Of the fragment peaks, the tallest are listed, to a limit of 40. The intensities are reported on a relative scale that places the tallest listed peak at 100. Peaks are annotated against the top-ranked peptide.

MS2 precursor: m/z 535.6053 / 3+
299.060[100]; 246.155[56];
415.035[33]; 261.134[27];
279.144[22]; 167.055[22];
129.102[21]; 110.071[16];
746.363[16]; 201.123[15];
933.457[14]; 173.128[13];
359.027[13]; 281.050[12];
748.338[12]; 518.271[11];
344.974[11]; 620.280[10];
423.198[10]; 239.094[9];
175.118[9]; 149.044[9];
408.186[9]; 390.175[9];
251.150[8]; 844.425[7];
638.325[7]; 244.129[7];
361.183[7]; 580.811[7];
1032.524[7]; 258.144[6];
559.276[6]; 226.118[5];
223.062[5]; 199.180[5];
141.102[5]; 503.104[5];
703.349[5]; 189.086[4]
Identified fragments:
- y1+ +R, 175.118
- y2+ +A, 246.155
- y3+ +D, 361.183
- y5+ +C[+57.0215]V, 620.280
- y6+ +Q, 748.338
- y7+ +K[+57.0215], 933.457
- y8+ +V, 1032.524
- y9++ +K, 580.811
- y10++ +D, 638.325
- y12++ +SE, 746.363
- b2+ +LS, 201.123
- a2+, 173.128
Suggested sequence: LSEDKVK[+57.0215]QC[+57.0215]VDAR
Posterior probability: 90%
Modifications: carbamidomethylation on K7 and carbamidomethylation on C9; Elemental formula: C65H113N21O24S; Share of listed intensity explained: 30%; Bond coverage: 11 of 12

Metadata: Species: Arabidopsis thaliana. Sample details: material: immunoprecipitated protein; extract: immunoprecipitation, tryptic digest. Digestion enzyme: trypsin. Spectra from Q Exactive HF, fragmentation method HCD.